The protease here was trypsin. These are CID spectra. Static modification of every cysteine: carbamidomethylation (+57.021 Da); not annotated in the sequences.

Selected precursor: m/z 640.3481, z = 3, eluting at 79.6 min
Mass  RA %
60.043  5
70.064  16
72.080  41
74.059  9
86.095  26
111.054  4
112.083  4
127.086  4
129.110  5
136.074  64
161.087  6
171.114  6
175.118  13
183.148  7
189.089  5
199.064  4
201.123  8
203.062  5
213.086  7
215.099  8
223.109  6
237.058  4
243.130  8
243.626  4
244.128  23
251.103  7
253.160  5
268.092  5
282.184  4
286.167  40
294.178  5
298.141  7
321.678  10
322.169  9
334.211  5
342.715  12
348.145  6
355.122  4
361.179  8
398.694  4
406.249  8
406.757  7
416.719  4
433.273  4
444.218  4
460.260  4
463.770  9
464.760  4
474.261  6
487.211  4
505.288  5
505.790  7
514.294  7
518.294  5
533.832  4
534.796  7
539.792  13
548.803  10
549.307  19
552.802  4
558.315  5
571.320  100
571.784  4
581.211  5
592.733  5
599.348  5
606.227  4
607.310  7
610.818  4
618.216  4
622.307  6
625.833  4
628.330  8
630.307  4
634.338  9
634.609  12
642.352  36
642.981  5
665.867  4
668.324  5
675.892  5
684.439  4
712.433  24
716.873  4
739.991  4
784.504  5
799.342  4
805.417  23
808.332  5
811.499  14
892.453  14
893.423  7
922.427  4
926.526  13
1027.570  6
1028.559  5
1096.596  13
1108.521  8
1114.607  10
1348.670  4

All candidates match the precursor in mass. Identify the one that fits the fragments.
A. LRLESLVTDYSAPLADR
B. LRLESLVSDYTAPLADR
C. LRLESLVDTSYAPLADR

Answer: C
In terms of matched b and y ions, the counts are 15 for A, 12 for B and 19 for C.

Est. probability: 99%
Assignments: {"y5+": 571.320, "imm(Y)": 136.074, "imm(V)": 72.080, "y5++": 286.167, "y6+": 642.352, "imm(L/I)": 86.095, "b6+": 712.433, "y7+": 805.417, "imm(P)": 70.064, "b7+": 811.499, "y8+": 892.453, "b8+": 926.526, "b10-H2O+": 1096.596, "y1+": 175.118, "b10-H2O++": 548.803, "y6++": 321.678, "b10+": 1114.607, "imm(T)": 74.059, "precursor-H2O+++": 634.338, "b8++": 463.770, "y10+": 1108.521, "y3+": 361.179, "internal-SL": 201.123, "internal-VD": 215.099, "internal-LE": 243.130, "b7++": 406.249, "b9++": 514.294, "internal-SY": 251.103, "b9+": 1027.570, "y4+": 474.261, "imm(S)": 60.043, "b9-H2O++": 505.288, "b5+": 599.348, "b2-NH3++": 127.086, "a6+": 684.439}